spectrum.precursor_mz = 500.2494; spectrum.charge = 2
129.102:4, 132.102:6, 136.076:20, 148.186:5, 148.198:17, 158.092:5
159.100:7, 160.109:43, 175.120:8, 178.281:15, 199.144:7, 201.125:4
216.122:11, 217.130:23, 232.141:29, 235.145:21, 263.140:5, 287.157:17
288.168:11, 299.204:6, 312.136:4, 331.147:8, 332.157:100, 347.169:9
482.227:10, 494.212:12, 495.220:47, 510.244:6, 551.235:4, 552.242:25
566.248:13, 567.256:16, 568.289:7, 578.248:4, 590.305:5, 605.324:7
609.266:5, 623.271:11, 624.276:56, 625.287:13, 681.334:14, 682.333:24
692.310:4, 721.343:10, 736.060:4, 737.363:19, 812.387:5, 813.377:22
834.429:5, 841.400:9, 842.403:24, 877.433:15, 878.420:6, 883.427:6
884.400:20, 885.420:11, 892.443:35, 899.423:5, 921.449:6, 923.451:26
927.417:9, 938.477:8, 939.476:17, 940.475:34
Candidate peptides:
1. YVIGGYDGR 0.98
Modified residues: none
Formula: C45H66N12O14
Bond coverage: 7 of 8
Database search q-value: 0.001
From protein: Kelch-like protein 12 (KLHL12, Q53G59)
Species: Homo sapiens
Precursor neutral mass: 998.484 Da
Order not fixed by the main ion series: Y1-V2
Fragment assignments: 136.076 -> Y immonium, 158.092 -> y1-NH3, 159.100 -> z1, 175.120 -> y1, 216.122 -> z2, 217.130 -> z2+H, 232.141 -> y2, 235.145 -> a2, 263.140 -> b2, 331.147 -> z3, 332.157 -> z3+H, 347.169 -> y3, 494.212 -> z4, 495.220 -> z4+H, 551.235 -> z5, 552.242 -> z5+H, 567.256 -> y5, 609.266 -> z6+H, 624.276 -> y6, 721.343 -> z7, 737.363 -> y7, 841.400 -> c8-H, 842.403 -> c8

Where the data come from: Taxonomy: Homo sapiens. Sample preparation did not include digestion with a protease. Run on Orbitrap Fusion Lumos, fragmented with EThcD.